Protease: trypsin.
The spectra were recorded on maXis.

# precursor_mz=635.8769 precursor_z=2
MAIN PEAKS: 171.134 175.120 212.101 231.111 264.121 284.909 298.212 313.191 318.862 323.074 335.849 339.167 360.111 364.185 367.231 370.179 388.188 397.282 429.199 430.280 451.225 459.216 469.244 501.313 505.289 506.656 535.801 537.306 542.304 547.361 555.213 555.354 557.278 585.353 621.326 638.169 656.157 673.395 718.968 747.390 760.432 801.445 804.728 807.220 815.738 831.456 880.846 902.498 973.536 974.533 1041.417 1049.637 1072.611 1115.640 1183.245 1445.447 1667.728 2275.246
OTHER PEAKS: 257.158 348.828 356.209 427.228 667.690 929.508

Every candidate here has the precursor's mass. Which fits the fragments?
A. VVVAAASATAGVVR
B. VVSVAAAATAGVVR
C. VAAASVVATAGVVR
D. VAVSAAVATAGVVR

Result: A, VVVAAASATAGVVR. The number of matched b and y ions is 10 for A, 5 for B, 5 for C and 4 for D.

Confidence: confident, 99%
Fragment matches:
  831.456 y9
  902.498 y10
  673.395 y7
  1072.611 y12
  298.212 b3
  760.432 y8
  973.536 y11
  430.280 y4
  175.120 y1
  501.313 y5
  257.158 y2-NH3